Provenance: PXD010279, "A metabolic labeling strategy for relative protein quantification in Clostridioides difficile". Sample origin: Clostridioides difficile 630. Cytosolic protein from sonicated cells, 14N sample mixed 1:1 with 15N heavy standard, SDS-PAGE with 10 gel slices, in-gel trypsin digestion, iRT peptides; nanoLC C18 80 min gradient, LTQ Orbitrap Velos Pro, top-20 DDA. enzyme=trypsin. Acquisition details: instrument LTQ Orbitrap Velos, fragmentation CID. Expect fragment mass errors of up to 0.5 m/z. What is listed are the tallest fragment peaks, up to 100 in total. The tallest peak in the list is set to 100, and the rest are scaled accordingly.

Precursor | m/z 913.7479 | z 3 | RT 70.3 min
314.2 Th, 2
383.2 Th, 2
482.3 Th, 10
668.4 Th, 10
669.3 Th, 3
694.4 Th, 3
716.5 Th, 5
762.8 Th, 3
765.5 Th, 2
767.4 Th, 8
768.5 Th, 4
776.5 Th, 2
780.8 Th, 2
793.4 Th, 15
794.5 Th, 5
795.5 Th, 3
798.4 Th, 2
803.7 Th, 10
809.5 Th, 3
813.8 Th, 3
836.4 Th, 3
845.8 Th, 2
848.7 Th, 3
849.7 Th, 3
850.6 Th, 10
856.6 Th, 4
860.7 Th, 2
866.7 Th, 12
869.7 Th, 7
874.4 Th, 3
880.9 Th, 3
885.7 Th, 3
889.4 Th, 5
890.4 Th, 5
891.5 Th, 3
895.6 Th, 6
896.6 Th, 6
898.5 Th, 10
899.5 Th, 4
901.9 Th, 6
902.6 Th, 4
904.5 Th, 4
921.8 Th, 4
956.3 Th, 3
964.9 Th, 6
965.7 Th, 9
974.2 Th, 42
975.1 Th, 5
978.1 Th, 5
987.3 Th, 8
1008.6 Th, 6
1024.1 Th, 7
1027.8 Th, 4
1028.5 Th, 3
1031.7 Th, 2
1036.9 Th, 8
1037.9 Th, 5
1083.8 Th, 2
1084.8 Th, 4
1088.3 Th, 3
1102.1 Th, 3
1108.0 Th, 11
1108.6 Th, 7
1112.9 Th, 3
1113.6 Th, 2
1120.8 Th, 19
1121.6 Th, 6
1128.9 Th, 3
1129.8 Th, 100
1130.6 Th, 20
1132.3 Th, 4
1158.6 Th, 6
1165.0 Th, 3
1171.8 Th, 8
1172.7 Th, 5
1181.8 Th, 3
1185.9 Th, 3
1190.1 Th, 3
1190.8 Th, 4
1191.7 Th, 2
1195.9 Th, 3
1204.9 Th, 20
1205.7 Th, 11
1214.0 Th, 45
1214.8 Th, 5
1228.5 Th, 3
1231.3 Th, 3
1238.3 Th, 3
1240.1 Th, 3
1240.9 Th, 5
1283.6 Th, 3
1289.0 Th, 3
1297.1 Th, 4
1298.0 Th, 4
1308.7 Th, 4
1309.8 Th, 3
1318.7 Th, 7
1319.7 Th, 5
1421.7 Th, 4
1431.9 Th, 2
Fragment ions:
668.4: y5
767.4: y6
898.5: y7
1318.7: y10
866.7: y14 2+
974.2: y16 2+
1129.8: y19 2+
1214.0: y21 2+
314.2: b3
482.3: b5
694.4: b7
793.4: b8
1008.6: b10
1308.7: b13
1421.7: b14
987.3: b18 2+
1036.9: b19 2+
1120.8: y19-H2O 2+
1204.9: y21-H2O 2+ or y21-NH3 2+
669.3: y5 13C
768.5: y6 13C
794.5: b8 13C
899.5: y7 13C
1309.8: b13 13C
1319.7: y10 13C
Best candidate: VDVPAPDVNTN[Deamidated]GQIM[Oxidation]SWMVDEYNK
Reliability: more likely than not, 70%
Close rivals: VDVPAPDVNTNGQ[Deamidated]IM[Oxidation]SWMVDEYNK (less likely, 20%)
The fragments leave the site open.